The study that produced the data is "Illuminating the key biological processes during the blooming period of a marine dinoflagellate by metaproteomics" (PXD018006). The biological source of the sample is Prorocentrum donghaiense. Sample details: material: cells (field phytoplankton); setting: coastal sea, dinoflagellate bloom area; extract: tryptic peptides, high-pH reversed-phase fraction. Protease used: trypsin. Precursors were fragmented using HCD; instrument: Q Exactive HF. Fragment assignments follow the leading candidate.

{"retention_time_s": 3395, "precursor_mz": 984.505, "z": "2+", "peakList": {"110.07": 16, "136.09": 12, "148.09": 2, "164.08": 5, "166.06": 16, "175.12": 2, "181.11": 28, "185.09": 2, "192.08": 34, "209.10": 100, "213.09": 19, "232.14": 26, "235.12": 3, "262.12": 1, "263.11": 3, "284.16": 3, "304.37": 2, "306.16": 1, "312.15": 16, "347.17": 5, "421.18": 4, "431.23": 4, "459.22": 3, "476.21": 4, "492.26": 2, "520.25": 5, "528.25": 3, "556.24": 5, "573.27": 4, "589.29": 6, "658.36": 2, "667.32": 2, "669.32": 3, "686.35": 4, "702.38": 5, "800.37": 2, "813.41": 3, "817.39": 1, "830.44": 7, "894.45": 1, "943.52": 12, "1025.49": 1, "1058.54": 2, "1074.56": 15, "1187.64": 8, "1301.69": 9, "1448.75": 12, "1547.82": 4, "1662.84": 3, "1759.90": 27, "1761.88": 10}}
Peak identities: y(1) +R 175.12; y(2) +G 232.14; y(3) +D 347.17; y(4) +E 476.21; y(5) +L 589.29; y(6) +I 702.38; y(7) +Q 830.44; y(8) +L 943.52; y(9) +M 1074.56; y(10) +L 1187.64; y(11) +N 1301.69; y(12) +F 1448.75; y(13) +V 1547.82; y(14) +D 1662.84; y(15) +P 1759.90; b(2) +AH 209.10; b(3) +P 306.16; b(4) +D 421.18; b(5) +V 520.25; b(6) +F 667.32; b(8) +NL 894.45; b(9) +M 1025.49; y(7)-NH3 813.41; a(2) 181.11; a(5) 492.26; internal PD-CO 185.09; internal PD 213.09; internal HP 235.12; internal FN 262.12; internal PDV 312.15; internal PDVF 459.22; internal PDVFN 573.27; internal PDVFNL 686.35; imm H 110.07
Candidates, best first:
  AHPDVFNLMLQILEDGR | secure
Modified residues: none | Elemental formula: C87H138N24O26S | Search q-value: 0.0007 | Observed mass: 1966.995 Da | Order not shown by the fragments: A1-H2